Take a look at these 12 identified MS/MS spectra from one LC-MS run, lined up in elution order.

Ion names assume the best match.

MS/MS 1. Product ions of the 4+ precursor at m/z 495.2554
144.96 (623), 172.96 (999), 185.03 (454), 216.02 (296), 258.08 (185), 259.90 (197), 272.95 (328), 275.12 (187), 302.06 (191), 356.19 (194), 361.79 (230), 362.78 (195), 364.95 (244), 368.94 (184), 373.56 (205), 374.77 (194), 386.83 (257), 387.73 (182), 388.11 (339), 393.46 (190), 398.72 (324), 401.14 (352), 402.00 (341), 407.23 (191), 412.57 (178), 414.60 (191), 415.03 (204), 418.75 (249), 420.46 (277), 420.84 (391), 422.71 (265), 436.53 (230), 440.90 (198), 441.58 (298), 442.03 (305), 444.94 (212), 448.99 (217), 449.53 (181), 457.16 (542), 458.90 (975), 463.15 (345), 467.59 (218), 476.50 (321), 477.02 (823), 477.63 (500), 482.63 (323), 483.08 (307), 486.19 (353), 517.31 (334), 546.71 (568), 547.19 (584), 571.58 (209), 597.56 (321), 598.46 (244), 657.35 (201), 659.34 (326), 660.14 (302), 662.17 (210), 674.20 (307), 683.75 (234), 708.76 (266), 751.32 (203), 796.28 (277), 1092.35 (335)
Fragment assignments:
144.96,a2
172.96,b2
258.08,y2-NH3
275.12,y2
364.95,y10(3+)
388.11,y3
398.72,y11(3+) or y7(2+)
436.53,y12(3+)
483.08,b11-H2O(2+)
517.31,y4
547.19,y10(2+)
597.56,y11(2+)
659.34,y6
796.28,y7
1092.35,y10
Peptide call: TAGAEPSGNTPAQHAAEIKK (confidence 99%)
Calculated monoisotopic mass: 1976.9916 Da
Intensity explained: 28%
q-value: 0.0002

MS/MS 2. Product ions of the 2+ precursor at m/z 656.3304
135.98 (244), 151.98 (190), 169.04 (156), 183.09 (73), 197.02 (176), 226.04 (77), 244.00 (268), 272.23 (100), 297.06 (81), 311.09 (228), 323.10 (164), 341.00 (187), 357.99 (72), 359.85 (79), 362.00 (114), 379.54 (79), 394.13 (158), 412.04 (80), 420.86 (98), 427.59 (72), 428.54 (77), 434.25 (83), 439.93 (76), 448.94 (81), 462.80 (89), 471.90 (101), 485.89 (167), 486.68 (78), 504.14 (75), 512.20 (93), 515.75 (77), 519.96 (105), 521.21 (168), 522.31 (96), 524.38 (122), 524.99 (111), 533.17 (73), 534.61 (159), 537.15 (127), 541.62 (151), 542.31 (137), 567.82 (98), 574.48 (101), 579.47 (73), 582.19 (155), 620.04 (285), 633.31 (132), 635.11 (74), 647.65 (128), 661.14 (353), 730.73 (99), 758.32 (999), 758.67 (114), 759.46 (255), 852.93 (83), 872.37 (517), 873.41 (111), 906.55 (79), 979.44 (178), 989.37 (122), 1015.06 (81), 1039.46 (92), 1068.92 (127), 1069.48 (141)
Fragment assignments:
226.04,b2-H2O
244.00,b2
323.10,b3-H2O
341.00,b3
362.00,y4
379.54,y8(2+)
412.04,a4
427.59,y9-H2O(2+)
537.15,b5-NH3
633.31,b6-H2O
661.14,y7
758.32,y8
872.37,y9
873.41,y9 iso1
Peptide call: ENPVNPPTTAGSK (confidence 99%)
Calculated monoisotopic mass: 1310.6466 Da
Intensity explained: 35%
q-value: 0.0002

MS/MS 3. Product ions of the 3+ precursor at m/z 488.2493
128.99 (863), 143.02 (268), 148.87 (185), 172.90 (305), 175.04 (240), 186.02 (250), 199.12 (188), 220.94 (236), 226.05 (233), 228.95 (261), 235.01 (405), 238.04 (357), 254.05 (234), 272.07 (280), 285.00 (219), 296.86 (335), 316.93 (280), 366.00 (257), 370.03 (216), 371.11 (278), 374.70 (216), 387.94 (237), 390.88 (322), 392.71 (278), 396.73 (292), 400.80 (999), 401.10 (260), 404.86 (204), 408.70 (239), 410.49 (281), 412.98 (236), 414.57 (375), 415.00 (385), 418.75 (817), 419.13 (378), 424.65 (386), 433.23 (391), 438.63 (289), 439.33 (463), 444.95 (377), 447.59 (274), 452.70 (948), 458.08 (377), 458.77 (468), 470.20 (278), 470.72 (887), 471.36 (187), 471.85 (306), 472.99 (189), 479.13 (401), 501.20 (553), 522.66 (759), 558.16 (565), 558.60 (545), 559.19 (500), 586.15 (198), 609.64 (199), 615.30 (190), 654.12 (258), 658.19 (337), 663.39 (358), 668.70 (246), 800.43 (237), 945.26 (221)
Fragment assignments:
175.04,y1
235.01,b2
371.11,y3-NH3
387.94,y3
400.80,y7(2+)
408.70,b8-H2O(2+)
410.49,y11(3+)
419.13,b4
439.33,y12(3+)
458.08,y8(2+)
501.20,y4
522.66,y9(2+)
558.16,y10(2+)
615.30,y11(2+)
658.19,y12(2+)
663.39,b6
800.43,y7
Peptide call: M[Oxidation]SLAEDGNKLNVR (confidence 99%)
Calculated monoisotopic mass: 1461.7246 Da
Intensity explained: 30%
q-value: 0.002

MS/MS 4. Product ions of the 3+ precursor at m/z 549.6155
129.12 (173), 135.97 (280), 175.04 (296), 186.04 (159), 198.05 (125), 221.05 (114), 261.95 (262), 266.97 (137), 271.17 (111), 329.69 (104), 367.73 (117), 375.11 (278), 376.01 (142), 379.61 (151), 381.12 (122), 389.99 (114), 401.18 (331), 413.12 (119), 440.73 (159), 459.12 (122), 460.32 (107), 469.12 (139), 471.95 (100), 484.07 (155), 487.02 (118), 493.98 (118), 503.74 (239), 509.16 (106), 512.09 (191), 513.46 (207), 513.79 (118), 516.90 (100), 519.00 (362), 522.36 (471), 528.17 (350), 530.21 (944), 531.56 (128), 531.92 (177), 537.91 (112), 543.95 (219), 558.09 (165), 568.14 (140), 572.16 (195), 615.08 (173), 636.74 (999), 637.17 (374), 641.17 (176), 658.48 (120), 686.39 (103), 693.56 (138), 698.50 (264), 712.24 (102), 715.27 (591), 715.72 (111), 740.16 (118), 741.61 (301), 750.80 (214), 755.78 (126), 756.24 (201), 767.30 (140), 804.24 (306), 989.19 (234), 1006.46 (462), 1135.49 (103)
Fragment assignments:
135.97,imm(Y)
175.04,y1
261.95,b2
329.69,y5(2+)
375.11,b3
401.18,y3
503.74,y8(2+)
512.09,b4
530.21,y4
568.14,y9(2+)
636.74,y10(2+)
641.17,b5
693.56,y11(2+)
715.27,y6
750.80,y12(2+)
804.24,b6
1006.46,y8
1135.49,y9
Peptide call: M[Oxidation]NIHEYQGKEILR (confidence 99%)
Calculated monoisotopic mass: 1645.8246 Da
Intensity explained: 44%
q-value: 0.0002

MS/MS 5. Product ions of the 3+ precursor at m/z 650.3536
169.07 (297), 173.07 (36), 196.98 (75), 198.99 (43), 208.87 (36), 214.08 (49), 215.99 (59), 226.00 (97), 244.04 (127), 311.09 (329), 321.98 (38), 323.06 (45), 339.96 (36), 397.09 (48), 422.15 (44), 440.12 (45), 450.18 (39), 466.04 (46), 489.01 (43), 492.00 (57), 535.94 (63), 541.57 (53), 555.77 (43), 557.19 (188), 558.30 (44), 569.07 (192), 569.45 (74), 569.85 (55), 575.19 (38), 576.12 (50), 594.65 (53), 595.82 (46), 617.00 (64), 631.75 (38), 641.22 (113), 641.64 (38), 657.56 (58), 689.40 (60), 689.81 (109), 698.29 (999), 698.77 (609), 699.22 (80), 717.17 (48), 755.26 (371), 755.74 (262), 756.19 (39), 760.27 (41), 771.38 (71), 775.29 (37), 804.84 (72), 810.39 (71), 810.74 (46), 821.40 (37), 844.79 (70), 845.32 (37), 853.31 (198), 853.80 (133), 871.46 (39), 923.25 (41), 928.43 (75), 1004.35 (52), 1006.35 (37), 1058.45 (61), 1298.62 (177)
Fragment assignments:
215.99,a2
226.00,b2-H2O
244.04,b2
323.06,b3-H2O
422.15,b4-H2O
440.12,b4
557.19,y5
558.30,y5 iso1
641.22,y13-NH3(2+) or y13-H2O(2+)
689.81,y14-NH3(2+) or y14-H2O(2+)
698.29,y14(2+)
755.26,y15(2+)
804.84,y16(2+)
853.80,y17(2+)
871.46,y8
928.43,y9
1298.62,y13
Peptide call: ENPVNPPTTAGSKVPLTAR (confidence 90%)
Calculated monoisotopic mass: 1948.0378 Da
Intensity explained: 41%
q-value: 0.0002

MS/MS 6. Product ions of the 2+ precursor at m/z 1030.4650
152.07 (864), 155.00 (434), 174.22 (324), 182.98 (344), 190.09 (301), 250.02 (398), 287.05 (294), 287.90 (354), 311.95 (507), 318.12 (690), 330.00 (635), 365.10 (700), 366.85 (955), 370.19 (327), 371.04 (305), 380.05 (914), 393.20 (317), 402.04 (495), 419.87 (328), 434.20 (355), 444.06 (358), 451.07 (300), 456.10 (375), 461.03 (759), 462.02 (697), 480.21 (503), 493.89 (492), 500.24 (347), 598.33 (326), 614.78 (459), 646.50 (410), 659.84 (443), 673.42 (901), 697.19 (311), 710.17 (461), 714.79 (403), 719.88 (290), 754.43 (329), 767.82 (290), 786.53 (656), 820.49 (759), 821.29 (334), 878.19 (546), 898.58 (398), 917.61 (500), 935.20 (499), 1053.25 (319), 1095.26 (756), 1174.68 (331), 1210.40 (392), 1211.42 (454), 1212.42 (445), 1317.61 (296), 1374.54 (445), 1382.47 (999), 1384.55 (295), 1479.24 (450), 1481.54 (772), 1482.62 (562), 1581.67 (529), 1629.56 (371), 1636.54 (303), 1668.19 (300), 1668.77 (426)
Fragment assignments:
393.20,b4
480.21,b5
898.58,y18(2+)
1095.26,y10
1210.40,y11
1382.47,b14
1481.54,y14
1482.62,y14 iso1
Peptide call: YTGASVTGLDSSQDM[Oxidation]VDAAR (confidence 90%)
Calculated monoisotopic mass: 2058.9164 Da
Intensity explained: 15%
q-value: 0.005

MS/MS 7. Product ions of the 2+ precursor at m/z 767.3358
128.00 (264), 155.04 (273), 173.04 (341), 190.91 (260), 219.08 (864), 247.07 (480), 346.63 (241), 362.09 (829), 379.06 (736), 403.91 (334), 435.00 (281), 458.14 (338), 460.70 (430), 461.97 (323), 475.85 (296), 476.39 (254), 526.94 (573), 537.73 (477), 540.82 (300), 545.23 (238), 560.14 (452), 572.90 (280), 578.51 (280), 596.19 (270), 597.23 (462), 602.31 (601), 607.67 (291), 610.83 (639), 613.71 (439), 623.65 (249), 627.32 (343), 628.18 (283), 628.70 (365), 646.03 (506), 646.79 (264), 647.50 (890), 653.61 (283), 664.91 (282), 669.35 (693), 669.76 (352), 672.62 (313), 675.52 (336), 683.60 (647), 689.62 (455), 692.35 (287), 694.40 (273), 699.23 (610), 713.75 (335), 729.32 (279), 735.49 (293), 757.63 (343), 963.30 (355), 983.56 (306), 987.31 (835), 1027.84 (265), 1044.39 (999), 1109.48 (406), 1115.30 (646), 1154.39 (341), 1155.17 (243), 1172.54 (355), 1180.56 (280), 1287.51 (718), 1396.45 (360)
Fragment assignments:
219.08,a2
247.07,b2
362.09,b3
379.06,y3
987.31,y9
1044.39,y10
1115.30,y11
1172.54,y12
1287.51,y13
Peptide call: M[Oxidation]VDGAGSAFSTDGFR (confidence 90%)
Calculated monoisotopic mass: 1532.6566 Da
Intensity explained: 24%
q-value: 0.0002

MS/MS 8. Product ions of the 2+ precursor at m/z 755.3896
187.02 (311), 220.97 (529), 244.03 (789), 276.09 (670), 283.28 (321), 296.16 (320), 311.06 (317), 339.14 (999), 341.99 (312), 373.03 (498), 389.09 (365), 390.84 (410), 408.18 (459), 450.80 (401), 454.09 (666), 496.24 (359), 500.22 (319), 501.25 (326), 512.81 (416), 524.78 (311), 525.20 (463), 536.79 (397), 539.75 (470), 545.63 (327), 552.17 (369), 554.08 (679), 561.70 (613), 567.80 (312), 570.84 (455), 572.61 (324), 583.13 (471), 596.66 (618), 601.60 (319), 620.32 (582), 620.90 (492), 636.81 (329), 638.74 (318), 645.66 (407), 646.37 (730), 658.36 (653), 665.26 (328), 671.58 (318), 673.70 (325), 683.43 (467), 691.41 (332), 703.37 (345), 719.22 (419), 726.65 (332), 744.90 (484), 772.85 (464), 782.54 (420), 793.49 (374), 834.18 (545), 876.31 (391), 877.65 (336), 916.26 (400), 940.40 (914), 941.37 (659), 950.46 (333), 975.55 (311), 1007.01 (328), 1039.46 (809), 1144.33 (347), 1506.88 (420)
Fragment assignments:
187.02,b2
244.03,b3
276.09,y2
339.14,b4-H2O
389.09,y3
454.09,b5-NH3
552.17,y4
665.26,y5
793.49,y6
940.40,y7
941.37,y7 iso1
1039.46,y8
Peptide call: EGGLNVM[Oxidation]QLYLTR (confidence 99%)
Calculated monoisotopic mass: 1508.7657 Da
Intensity explained: 25%
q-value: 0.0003

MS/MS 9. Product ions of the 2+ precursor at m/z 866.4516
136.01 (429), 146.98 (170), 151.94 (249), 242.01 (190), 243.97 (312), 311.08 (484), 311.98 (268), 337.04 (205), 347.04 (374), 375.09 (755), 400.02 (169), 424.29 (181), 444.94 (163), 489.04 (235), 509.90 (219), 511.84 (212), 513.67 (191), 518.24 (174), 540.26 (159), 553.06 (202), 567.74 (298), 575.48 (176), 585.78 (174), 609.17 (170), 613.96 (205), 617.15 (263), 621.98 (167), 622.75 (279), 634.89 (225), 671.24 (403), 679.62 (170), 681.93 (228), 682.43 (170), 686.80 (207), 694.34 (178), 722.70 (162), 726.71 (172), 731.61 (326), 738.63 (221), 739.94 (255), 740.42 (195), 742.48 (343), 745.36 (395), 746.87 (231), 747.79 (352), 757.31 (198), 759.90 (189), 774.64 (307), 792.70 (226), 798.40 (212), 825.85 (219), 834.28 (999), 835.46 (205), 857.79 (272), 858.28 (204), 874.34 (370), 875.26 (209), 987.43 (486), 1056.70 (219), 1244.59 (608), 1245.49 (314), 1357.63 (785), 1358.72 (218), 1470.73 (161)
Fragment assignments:
243.97,b2-H2O
347.04,a3
375.09,b3
617.15,b5 or y5
622.75,y10(2+) or b10(2+)
745.36,y6
858.28,b7
874.34,y7
875.26,y7 iso1
987.43,y8
1244.59,y10
1245.49,y10 iso1
1357.63,y11
1358.72,y11 iso1
1470.73,y12
Peptide call: M[Oxidation]NIIEQIEKEEIAR (confidence 99%)
Calculated monoisotopic mass: 1730.8873 Da
Intensity explained: 32%
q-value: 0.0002

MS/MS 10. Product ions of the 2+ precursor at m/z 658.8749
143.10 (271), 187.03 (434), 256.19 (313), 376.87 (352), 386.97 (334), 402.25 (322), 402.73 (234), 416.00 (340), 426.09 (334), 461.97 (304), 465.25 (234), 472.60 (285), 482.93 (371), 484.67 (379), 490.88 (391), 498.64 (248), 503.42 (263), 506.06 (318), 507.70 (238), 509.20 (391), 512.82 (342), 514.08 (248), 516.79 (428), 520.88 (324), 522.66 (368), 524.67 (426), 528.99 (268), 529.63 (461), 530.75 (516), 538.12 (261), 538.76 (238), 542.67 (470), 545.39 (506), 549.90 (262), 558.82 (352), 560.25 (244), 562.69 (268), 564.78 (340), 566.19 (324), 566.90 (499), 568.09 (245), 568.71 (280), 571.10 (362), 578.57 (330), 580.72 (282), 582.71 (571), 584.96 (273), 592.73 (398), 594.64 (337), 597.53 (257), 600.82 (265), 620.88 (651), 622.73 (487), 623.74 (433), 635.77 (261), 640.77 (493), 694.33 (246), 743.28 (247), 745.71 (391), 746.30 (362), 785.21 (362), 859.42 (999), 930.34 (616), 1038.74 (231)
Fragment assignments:
386.97,b4
571.10,b6
746.30,y6
859.42,y7
930.34,y8
Peptide call: TATLALTEDLIR (confidence 90%)
Calculated monoisotopic mass: 1315.7347 Da
Intensity explained: 12%
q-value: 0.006

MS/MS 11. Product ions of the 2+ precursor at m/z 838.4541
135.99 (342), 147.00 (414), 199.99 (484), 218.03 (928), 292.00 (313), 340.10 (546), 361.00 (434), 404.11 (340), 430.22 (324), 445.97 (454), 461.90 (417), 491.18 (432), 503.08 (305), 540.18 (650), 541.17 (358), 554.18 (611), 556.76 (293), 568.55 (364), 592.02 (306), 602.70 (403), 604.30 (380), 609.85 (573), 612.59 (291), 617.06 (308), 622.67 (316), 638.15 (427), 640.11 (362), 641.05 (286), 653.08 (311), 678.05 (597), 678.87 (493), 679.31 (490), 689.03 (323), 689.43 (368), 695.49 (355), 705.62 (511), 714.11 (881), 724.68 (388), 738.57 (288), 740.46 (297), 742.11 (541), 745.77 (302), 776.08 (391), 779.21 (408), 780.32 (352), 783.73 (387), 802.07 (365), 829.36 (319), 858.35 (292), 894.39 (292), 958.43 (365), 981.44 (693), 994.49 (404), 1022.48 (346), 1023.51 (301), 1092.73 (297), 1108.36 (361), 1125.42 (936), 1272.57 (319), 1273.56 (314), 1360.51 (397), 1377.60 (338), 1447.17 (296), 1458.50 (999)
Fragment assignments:
147.00,y1
199.99,y2-H2O
218.03,y2
340.10,b3
404.11,y4
540.18,y11(2+)
829.36,precursor-H2O(2+)
981.44,b9
1125.42,b11
1272.57,b12
1273.56,b12 iso1
Peptide call: [Gln->pyro-Glu]-QIDRTTLGLSGFSVAK (confidence 90%)
Calculated monoisotopic mass: 1674.8941 Da
Intensity explained: 22%
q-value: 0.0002

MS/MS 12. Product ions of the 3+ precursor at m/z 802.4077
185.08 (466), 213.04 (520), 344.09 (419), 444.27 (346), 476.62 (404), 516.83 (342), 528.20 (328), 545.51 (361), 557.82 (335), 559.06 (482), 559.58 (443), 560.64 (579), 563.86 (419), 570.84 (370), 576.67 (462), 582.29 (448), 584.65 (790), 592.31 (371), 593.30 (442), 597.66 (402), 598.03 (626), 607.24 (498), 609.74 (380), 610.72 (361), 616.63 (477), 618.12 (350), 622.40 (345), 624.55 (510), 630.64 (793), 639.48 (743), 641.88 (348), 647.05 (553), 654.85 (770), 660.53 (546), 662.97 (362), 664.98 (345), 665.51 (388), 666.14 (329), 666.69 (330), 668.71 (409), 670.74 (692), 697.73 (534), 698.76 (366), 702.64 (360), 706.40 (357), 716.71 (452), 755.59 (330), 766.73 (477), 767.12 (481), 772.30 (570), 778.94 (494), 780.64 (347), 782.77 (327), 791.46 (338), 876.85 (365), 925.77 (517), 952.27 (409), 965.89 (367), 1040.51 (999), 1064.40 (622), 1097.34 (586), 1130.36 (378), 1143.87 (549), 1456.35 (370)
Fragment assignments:
185.08,a2
213.04,b2
767.12,y6
925.77,y16(2+)
1064.40,y9
1097.34,y19(2+)
Peptide call: VLDDLVNGRPFDLPSSINRYD (confidence 90%)
Calculated monoisotopic mass: 2404.2023 Da
Intensity explained: 11%
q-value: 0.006

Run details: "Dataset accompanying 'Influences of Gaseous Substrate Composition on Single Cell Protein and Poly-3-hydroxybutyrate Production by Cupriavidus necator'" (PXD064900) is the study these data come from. Species: Cupriavidus necator H16. Proteolysis: trypsin. Analysis was carried out on Orbitrap Fusion Lumos. Fragment masses are of low resolution, good to about 0.5 m/z.